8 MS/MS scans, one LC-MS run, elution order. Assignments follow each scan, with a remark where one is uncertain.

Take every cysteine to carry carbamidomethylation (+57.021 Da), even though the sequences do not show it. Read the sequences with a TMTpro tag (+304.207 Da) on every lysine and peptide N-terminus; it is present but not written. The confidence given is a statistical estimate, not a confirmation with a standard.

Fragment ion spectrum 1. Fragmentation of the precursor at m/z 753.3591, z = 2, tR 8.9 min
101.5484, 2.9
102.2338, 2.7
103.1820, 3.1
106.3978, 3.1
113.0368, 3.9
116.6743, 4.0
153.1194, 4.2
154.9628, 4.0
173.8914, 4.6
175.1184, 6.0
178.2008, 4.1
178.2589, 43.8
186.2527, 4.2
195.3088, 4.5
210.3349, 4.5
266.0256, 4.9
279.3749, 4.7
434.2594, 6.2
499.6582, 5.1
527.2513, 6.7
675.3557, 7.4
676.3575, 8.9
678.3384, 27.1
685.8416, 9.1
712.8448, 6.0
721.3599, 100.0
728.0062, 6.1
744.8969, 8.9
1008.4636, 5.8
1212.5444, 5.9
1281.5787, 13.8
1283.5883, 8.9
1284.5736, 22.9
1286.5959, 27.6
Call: no peptide assigned

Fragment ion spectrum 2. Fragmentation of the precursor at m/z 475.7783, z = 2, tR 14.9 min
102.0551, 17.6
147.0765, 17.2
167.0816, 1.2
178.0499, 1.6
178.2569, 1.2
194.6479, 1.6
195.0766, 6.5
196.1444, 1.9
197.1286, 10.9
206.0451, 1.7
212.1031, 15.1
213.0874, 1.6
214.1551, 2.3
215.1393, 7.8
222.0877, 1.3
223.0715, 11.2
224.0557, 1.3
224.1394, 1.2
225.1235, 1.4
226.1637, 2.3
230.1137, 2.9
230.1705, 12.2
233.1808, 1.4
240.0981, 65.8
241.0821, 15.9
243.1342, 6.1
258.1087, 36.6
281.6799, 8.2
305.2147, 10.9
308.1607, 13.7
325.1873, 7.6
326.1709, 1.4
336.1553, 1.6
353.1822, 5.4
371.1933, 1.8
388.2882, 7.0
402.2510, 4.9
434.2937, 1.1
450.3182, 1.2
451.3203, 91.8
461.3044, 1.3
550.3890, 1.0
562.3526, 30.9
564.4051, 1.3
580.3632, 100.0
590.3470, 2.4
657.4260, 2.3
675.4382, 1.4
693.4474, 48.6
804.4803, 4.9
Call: no reliable match

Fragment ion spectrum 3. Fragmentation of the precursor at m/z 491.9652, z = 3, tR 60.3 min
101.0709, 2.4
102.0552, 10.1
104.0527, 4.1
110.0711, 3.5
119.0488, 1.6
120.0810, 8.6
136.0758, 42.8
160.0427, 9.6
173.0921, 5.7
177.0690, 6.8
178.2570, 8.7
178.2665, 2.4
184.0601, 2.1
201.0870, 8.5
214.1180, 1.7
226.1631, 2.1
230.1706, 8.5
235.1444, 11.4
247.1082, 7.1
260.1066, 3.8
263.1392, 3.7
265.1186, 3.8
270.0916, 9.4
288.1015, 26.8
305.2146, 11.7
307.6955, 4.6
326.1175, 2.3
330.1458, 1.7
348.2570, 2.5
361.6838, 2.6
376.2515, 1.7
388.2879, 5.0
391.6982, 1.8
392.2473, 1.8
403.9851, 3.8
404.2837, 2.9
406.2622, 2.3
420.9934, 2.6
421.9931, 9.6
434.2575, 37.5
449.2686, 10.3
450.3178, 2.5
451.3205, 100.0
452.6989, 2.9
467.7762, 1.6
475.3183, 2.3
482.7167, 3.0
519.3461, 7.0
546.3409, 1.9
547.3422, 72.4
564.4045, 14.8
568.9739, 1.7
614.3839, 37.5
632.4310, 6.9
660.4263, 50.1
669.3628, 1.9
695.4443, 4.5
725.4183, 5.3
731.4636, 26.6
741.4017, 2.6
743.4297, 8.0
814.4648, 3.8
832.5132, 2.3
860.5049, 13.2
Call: ELLAEYK
ID confidence: 85%
Alternatives: none close
Calculated monoisotopic mass: 1472.8736 Da | Mass error: +0.1 ppm | Matched intensity: 68% | Cleavages seen: 6 of 6 | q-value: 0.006 | Species: Mus musculus | Order not fixed by the main ion series: none
Annotated peaks: 451.32 [y1] | 547.34 [b2] | 660.43 [b3] | 136.08 [immonium Y] | 434.26 [b1] | 614.38 [y2] | 731.46 [b4] | 860.50 [b5] | 305.21 [intact tag] | 102.06 [immonium E] | 201.09 [AE internal] | 743.43 [y3] | 519.35 [a2] | 632.43 [a3] | 173.09 [AE-CO internal] | 725.42 [y3-H2O] | 307.70 [y2^2] | 814.46 [y4] | 406.26 [a1] | 832.51 [a5] | 226.16 [y1^2]

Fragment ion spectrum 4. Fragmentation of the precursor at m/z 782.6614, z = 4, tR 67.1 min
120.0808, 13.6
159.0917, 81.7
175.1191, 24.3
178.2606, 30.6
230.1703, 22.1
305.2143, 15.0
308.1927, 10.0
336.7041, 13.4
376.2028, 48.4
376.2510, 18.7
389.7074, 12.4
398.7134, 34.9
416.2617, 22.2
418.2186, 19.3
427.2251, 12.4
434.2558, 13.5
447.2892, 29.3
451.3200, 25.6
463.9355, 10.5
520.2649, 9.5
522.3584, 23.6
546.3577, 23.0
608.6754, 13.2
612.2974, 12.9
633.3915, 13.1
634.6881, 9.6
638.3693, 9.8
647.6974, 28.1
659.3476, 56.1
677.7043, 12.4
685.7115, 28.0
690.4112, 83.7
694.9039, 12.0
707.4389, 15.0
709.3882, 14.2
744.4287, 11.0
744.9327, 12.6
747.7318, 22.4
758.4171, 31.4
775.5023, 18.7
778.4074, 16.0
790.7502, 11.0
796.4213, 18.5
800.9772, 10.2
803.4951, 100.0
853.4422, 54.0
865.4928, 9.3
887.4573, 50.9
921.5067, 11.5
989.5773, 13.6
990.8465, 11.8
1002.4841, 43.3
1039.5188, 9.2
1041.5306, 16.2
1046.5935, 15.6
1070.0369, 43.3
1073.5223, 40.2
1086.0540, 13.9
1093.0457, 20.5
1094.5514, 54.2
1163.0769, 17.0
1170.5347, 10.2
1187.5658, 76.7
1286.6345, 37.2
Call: not identified

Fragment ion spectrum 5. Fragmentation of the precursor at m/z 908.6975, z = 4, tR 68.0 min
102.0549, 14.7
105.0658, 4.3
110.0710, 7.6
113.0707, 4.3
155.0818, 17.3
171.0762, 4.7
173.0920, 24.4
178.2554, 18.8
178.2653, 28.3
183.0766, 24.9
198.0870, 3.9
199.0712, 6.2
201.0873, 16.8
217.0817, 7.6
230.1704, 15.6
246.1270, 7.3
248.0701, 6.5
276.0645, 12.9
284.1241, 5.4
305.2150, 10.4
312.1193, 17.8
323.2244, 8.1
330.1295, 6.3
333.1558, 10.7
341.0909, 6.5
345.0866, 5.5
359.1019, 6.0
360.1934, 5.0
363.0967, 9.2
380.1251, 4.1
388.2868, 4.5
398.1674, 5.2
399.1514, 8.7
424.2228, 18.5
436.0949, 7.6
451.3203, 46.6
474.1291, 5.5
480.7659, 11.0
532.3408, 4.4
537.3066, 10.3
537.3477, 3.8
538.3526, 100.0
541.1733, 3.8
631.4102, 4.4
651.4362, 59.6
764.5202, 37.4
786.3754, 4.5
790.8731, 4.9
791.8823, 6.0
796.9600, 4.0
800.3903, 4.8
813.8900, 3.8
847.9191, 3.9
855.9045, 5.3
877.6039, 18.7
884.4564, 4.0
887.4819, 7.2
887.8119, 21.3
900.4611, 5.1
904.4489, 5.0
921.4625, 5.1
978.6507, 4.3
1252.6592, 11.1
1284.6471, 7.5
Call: not identified

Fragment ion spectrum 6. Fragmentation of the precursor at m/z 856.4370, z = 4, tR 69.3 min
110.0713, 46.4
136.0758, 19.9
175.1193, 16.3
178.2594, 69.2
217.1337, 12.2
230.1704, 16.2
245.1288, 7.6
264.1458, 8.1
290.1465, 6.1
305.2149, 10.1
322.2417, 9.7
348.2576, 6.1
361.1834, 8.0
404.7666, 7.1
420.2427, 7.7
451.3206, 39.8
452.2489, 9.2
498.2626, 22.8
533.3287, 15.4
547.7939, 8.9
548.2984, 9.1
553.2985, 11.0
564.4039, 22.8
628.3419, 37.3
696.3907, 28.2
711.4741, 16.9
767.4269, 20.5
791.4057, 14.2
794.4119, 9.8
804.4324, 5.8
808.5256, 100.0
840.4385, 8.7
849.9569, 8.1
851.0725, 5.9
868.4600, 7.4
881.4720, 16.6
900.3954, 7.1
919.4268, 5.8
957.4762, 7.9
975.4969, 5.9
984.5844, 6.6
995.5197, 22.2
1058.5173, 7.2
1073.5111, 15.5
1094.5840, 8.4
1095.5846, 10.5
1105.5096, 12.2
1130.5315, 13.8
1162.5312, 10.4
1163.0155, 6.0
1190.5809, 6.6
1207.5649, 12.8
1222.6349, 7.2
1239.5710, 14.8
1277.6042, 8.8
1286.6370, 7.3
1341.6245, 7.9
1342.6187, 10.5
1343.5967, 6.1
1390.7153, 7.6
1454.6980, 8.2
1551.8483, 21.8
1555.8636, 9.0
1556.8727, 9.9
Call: none found

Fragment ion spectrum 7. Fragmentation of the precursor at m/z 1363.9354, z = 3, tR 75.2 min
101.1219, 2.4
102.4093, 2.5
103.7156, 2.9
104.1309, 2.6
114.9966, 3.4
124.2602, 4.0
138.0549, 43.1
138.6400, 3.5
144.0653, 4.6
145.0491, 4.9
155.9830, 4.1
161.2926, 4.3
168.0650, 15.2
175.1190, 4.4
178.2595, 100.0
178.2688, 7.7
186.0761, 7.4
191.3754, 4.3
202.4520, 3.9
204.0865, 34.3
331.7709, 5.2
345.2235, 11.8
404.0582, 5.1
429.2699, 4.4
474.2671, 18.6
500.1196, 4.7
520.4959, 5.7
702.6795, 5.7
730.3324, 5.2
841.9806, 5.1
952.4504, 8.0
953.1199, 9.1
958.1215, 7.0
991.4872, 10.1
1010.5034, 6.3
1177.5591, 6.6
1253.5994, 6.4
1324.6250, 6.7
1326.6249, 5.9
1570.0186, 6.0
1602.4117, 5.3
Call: none found

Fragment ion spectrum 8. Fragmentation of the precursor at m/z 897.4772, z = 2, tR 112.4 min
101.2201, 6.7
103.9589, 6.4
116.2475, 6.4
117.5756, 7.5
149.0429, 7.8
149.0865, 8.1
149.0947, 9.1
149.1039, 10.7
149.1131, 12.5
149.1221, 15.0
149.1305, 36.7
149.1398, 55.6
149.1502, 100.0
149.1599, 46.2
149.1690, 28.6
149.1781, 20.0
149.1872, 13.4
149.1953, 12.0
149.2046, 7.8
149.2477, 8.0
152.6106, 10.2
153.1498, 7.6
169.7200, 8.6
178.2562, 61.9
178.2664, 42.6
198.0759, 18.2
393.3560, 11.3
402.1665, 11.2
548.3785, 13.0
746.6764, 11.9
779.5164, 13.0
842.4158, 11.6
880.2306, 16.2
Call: unidentified

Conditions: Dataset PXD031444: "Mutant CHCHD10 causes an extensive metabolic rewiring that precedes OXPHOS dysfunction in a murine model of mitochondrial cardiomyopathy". Sample organism: Mus musculus. Experimental condition: material: heart. Protein cleavage by trypsin. Acquisition: HCD on Orbitrap Fusion Lumos.